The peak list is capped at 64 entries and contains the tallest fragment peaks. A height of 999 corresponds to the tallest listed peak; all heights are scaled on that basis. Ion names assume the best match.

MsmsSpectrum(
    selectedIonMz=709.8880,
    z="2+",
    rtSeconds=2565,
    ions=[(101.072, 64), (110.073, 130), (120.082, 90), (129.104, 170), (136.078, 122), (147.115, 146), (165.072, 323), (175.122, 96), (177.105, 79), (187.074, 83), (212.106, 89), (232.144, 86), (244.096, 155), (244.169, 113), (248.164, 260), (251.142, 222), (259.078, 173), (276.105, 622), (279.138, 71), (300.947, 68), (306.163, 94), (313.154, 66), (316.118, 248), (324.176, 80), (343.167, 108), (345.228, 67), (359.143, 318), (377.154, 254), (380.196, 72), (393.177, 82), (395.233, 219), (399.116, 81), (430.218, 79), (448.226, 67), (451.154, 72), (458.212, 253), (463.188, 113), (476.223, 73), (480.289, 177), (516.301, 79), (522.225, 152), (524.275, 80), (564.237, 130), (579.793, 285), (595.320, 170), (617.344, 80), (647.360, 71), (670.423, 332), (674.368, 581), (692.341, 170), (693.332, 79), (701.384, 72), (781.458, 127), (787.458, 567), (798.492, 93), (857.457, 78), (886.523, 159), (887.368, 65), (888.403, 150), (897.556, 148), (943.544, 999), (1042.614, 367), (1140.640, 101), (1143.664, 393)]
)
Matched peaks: {"y1+": 175.122, "y2+": 232.144, "y3+": 345.228, "y5+": 516.301, "y6+": 617.344, "y7+": 674.368, "y8+": 787.458, "y9+": 886.523, "y10+": 943.544, "y11+": 1042.614, "y12+": 1143.664, "b2+": 276.105, "b3+": 377.154, "b4+": 476.223, "b2-CH4SO+": 212.106, "b2-NH3+": 259.078, "b3-CH4SO+": 313.154, "b3-H2O+": 359.143, "b4-H2O+": 458.212, "a4+": 448.226, "Q immonium": 101.072}
Best hit: M[Oxidation]QTVGVIGTGNIGR
Certainty: probable, 90%
Modifications: oxidation on M1 | Formula: C58H103N19O20S | Cleavages seen: 11 of 13

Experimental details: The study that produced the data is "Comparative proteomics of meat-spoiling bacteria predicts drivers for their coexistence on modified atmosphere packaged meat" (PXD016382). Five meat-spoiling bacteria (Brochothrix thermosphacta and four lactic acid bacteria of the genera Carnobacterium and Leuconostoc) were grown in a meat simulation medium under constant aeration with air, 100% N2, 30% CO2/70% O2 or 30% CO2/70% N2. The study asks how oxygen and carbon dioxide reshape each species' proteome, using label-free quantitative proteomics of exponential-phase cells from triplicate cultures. Recorded for this sample: material: bacterial cells; medium: meat simulation medium; time: exponential growth phase. Protein cleavage by trypsin. Acquired on Q Exactive HF-X with HCD.